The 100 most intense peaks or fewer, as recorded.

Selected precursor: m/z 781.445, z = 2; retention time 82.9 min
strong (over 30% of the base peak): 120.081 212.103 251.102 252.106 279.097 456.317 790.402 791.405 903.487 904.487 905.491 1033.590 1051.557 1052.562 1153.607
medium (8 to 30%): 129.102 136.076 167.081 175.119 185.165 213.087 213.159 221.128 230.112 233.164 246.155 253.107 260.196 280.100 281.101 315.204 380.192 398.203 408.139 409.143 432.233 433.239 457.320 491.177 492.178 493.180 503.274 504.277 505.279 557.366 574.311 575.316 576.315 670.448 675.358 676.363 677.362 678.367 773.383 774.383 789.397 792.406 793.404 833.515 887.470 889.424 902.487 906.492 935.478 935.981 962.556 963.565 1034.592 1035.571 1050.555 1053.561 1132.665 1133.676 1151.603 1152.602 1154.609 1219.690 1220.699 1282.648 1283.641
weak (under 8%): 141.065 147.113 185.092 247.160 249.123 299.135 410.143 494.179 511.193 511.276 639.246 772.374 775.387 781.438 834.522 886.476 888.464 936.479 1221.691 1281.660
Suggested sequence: GTALSVAEYLTPVLK
Assignment confidence: 0.99
Calculated mass: 1560.8763 Da
Explained intensity: 23%
Bonds covered: 11 of 14
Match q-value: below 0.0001
Order not shown by the fragments: G1-A3, P12-V13
Ion assignments: y1-18 (129.10) | Y immonium (136.08) | b2-18 (141.07) | y1 (147.11) | b3-18 (212.10) | b3 (230.11) | y2 (260.20) | y4 (456.32) | y4 isotope (457.32) | y5 (557.37) | y6 (670.45) | y7 (833.52) | y7 isotope (834.52) | y8 (962.56) | y8 isotope (963.57) | y9 (1033.59) | y9 isotope (1034.59) | y10 (1132.67) | y10 isotope (1133.68) | y11 (1219.69) | y11 isotope (1220.70)

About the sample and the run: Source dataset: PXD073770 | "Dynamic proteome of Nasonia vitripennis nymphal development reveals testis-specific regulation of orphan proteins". The material is from Nasonia vitripennis. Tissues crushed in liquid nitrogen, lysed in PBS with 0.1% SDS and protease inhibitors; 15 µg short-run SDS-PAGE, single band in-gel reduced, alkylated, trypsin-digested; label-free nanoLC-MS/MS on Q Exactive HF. Protease: trypsin. Acquisition instrument: Q Exactive HF.